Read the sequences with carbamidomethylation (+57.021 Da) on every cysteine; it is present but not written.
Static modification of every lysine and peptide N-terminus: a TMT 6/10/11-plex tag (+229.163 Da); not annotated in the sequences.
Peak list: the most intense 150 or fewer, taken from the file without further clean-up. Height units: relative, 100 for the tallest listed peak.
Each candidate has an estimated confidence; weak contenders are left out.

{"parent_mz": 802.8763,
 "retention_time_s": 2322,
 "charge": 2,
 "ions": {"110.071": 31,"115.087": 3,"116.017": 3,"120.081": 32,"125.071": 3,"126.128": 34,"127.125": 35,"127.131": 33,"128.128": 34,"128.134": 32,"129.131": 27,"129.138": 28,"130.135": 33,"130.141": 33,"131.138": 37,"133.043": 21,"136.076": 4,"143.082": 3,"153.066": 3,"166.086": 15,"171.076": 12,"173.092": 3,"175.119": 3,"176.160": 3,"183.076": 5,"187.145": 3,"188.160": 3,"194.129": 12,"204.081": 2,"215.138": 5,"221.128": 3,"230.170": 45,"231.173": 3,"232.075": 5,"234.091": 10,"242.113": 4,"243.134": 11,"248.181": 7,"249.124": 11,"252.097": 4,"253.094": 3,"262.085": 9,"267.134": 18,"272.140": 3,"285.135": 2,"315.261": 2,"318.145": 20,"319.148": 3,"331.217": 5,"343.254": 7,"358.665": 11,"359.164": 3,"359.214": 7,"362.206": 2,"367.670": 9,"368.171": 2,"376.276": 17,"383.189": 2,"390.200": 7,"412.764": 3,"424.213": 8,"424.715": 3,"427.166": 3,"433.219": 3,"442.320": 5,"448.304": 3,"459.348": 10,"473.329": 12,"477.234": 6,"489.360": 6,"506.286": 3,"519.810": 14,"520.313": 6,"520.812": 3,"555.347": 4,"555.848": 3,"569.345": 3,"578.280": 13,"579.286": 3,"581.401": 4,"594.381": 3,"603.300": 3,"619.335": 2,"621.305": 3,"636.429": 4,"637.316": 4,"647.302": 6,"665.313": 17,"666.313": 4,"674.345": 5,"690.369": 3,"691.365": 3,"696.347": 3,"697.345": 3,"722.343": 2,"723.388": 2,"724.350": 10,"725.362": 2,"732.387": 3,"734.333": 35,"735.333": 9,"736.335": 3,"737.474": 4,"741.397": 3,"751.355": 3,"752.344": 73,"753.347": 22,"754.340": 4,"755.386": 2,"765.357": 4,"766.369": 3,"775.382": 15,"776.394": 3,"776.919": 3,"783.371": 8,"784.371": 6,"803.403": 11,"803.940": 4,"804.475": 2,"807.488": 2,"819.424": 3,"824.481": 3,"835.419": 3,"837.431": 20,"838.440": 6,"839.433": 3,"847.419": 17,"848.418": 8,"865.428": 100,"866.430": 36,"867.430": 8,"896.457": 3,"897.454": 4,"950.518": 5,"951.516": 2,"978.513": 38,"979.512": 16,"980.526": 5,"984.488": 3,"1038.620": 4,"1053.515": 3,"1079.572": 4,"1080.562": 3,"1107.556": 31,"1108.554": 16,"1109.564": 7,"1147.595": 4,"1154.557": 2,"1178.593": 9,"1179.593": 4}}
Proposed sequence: CSTSSLLEACTF
Match probability: 0.99
Modifications: only the fixed ones
Chemical formula: C64[13C]4H110N15[15N]O24S2
Monoisotopic mass: 1603.7425 Da
Precursor mass error: -2.8 ppm
Share of listed intensity explained: 69%
Cleavages seen: 11 of 11
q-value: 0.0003
Source protein: Serotransferrin (TF, P02787)
Protein positions: 684-695
Taxon: Homo sapiens
Cleavage: one end was not made by the enzyme
Assignments: 166.09: y1 | 267.13: y2 | 427.17: y3 | 390.20: b1 | 477.23: b2 | 578.28: b3 | 665.31: b4 | 752.34: b5 | 865.43: b6 | 978.51: b7 | 1107.56: b8 | 1178.59: b9 | 249.12: y2-H2O | 647.30: b4-H2O | 734.33: b5-H2O | 847.42: b6-H2O | 362.21: a1 | 637.32: a4 | 724.35: a5 | 837.43: a6 | 950.52: a7 | 204.08: int AC-CO | 215.14: int LE-CO | 232.08: int AC | 234.09: int CT-CO | 243.13: int LE | 262.09: int CT | 120.08: imm. F | 133.04: imm. C(cam) | 230.17: intact tag | 126.13: tag reporter | 127.13: tag reporter | 127.13: tag reporter | 128.13: tag reporter | 128.13: tag reporter | 129.13: tag reporter | 129.14: tag reporter | 130.14: tag reporter | 130.14: tag reporter | 131.14: tag reporter | 231.17: intact tag M+1 | 579.29: b3 M+1 | 666.31: b4 M+1 | 735.33: b5-H2O M+1 | 736.34: b5-H2O M+2 | 753.35: b5 M+1 | 838.44: a6 M+1 | 848.42: b6-H2O M+1 | 866.43: b6 M+1 | 867.43: b6 M+2 | 951.52: a7 M+1 | 979.51: b7 M+1 | 1108.55: b8 M+1 | 1109.56: b8 M+2 | 1179.59: b9 M+1

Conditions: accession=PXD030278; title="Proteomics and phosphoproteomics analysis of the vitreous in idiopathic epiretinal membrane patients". Sample: Homo sapiens. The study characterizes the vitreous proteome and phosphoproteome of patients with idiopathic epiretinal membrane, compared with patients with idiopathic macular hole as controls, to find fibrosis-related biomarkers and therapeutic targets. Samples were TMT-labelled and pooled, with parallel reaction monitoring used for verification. Sample conditions: material: vitreous humor. The protease here was trypsin. Fragment spectra were generated by HCD and measured on Orbitrap Exploris 480.